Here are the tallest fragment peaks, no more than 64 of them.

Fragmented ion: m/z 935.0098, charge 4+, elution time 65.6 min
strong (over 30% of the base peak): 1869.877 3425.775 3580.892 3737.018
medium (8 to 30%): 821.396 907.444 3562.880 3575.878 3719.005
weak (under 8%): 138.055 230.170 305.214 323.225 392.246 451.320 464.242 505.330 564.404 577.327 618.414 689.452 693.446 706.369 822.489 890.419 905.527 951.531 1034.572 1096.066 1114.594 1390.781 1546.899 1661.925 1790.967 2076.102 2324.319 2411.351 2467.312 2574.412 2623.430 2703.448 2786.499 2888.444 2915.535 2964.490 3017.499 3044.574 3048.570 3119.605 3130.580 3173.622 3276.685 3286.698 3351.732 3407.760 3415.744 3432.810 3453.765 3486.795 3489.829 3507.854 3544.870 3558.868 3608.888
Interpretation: [TMTpro]-SLIASEEEYSTK[TMTpro]EDK[TMTpro]YEEEIK[TMTpro]
Confidence in the match: 99%
Modifications: a TMTpro tag on the N-terminus, a TMTpro tag on K12, a TMTpro tag on K15 and a TMTpro tag on K21 | Elemental formula: C141[13C]28H270N28[15N]8O56 | Precursor error: +0.3 ppm | Source protein: Isoform 2 of Tropomyosin beta chain (Tpm2, P58775-2) | Organism: Rattus norvegicus | Order taken from the database: S5-E6, T11-K12
Fragment ions: {"intact tag": 305.214, "b1": 392.246, "y1": 451.320, "b2": 505.330, "y2": 564.404, "b3": 618.414, "b4": 689.452, "y3": 693.446, "y4": 822.489, "b6": 905.527, "y5": 951.531, "b7": 1034.572, "b14^2": 1096.066, "y6": 1114.594, "y7": 1546.899, "y8": 1661.925, "y9": 1790.967, "b13": 2076.102, "y11": 2324.319, "y12": 2411.351, "y13": 2574.412, "b15": 2623.430, "y14": 2703.448, "b16": 2786.499, "b17": 2915.535, "b18": 3044.574, "y17": 3048.570, "y18": 3119.605, "b19": 3173.622, "b20": 3286.698, "p": 3737.018}

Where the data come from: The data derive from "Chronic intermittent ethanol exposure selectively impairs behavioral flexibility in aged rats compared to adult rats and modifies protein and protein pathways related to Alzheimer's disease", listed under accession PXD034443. The sample is from Rattus norvegicus. Sample conditions: material: hippocampus; time: young adult (8 weeks old at start); tmt mix: ethanol gavage and water gavage rats; fraction: 20. The protease here was trypsin. What were the spectra measured on? Q Exactive HF.